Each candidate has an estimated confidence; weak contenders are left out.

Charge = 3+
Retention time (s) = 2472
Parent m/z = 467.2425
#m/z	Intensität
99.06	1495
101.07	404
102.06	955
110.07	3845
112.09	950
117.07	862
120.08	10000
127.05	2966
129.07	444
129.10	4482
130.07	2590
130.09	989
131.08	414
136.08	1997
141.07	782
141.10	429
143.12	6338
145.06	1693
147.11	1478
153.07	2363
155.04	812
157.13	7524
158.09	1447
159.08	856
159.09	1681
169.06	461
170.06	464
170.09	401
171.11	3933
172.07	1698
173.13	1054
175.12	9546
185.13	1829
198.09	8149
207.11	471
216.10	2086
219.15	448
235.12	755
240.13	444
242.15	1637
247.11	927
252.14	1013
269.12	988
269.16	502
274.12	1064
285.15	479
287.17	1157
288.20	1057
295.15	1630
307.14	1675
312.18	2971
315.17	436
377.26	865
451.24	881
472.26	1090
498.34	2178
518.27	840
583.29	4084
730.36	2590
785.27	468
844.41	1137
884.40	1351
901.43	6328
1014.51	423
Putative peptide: GASVAIGNFDGVHR
Match confidence: 0.99
Modifications: none; Chemical formula: C60H94N20O19; Monoisotopic mass: 1398.7004 Da; Intensity explained: 67%; Bonds covered: 10 of 13; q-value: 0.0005; From protein: Riboflavin biosynthesis protein (HYPDE_36628, N0B9V6)
Peak identities:
a2: 101.07
immonium H: 110.07
immonium R-NH3: 112.09
immonium F: 120.08
b2: 129.07
int(AS-CO): 131.08
int(AS-H2O): 141.07
int(VA-CO): 143.12
int(AI-CO): 157.13
y1-NH3: 158.09
int(AS): 159.08
int(VA): 171.11
int(GN): 172.07
y1: 175.12
int(AI): 185.13
b3-H2O: 198.09
b3: 216.10
int(AIG): 242.15
int(IGN): 285.15
a4: 287.17
y2-NH3: 295.15
y2: 312.18
b4: 315.17
y4-NH3: 451.24
y5: 583.29
y6: 730.36
y7: 844.41
y8-NH3: 884.40
y8: 901.43
y9: 1014.51

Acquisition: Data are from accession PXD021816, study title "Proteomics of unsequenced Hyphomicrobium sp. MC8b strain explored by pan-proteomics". Sample: Hyphomicrobium sp. MC8b. Digested with trypsin. Acquired on Q Exactive HF.